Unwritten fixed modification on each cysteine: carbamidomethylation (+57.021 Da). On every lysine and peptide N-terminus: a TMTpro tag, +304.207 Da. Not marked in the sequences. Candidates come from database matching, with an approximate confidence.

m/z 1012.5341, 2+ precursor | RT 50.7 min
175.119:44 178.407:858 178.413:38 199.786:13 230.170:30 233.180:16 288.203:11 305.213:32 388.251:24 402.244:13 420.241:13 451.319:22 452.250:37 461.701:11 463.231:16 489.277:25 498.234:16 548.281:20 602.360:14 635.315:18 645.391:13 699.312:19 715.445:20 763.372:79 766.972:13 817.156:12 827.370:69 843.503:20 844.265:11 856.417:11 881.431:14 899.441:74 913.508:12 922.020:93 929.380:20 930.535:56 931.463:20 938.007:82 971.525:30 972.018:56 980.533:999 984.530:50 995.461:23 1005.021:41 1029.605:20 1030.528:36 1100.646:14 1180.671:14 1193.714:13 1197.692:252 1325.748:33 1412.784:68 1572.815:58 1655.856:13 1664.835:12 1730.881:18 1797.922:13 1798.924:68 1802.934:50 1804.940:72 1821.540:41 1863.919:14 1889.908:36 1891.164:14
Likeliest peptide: M[+15.9949]CSQPAVSQLLSNIR
Reliability: 0.99
Modifications: oxidation on M1; Chemical formula: C78[13C]7H147N23[15N]2O27S2; Theoretical neutral mass: 2023.0515 Da; Matched intensity: 51%; Backbone bonds with an ion: 14 of 14; Protein: Ubiquitin conjugation factor E4 B (UBE4B, O95155); Location: 447-461; Measured neutral mass: 2023.054 Da; Residues the ladder does not order: none
Marked peaks: [(175.119, "y(1)"), (288.203, "y(2)"), (305.213, "whole tag"), (402.244, "y(3)"), (452.250, "b(1)"), (489.277, "y(4)"), (548.281, "b(2)-64"), (602.360, "y(5)"), (635.315, "b(3)-64"), (699.312, "b(3)"), (715.445, "y(6)"), (763.372, "b(4)-64"), (827.370, "b(4)"), (843.503, "y(7)"), (913.508, "y(8)-17"), (930.535, "y(8)"), (931.463, "b(6)-64"), (980.533, "parent-64^2"), (995.461, "b(6)"), (1029.605, "y(9)"), (1030.528, "b(7)-64"), (1100.646, "y(10)"), (1180.671, "y(11)-17"), (1197.692, "y(11)"), (1325.748, "y(12)"), (1412.784, "y(13)"), (1572.815, "y(14)")]

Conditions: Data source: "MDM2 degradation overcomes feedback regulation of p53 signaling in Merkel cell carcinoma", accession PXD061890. The sample is from Homo sapiens. enzyme=trypsin. The spectra come from Orbitrap Fusion Lumos, and fragmentation was by HCD.